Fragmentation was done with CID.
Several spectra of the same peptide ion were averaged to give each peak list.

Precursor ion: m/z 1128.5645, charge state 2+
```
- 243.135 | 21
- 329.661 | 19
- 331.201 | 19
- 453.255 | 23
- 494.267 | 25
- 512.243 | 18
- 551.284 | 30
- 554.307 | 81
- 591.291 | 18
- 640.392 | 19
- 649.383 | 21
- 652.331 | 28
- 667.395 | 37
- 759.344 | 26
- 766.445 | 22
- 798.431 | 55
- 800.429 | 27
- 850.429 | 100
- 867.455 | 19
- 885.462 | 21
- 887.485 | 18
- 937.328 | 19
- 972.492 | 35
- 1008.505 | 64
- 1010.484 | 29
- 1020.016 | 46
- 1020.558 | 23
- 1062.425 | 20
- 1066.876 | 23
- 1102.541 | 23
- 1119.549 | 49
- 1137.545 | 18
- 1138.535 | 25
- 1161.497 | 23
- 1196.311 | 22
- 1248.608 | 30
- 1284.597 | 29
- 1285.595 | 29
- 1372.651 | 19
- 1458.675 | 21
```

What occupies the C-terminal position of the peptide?
Arginine, i.e. R.

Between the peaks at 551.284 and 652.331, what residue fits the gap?
The peaks are 101.047 apart, matching threonine (T) with residue mass 101.048.

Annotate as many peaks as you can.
{"331.201": "y3 +VGR", "494.267": "y4 +Y", "551.284": "y5 +G", "652.331": "y6 +T", "850.429": "y8 +PT", "1008.505": "y10 +GT", "1137.545": "y11 +E", "1284.597": "y12 +F", "1458.675": "y14 +SS", "453.255": "b4", "554.307": "b5 +T", "667.395": "b6 +I", "798.431": "b7 +M", "885.462": "b8 +S", "972.492": "b9 +S", "1119.549": "b10 +F", "1248.608": "b11 +E", "649.383": "b6-18", "867.455": "b8-18", "1138.535": "y11 isotope", "1285.595": "y12 isotope"}

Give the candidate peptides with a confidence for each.
PILETIMSSFEGTPTTGYVGR - firm, 99%

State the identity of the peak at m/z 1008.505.
m/z 1008.505 is labelled y10, which refers to the last 10 residues (GTPTTGYVGR), charge 1+.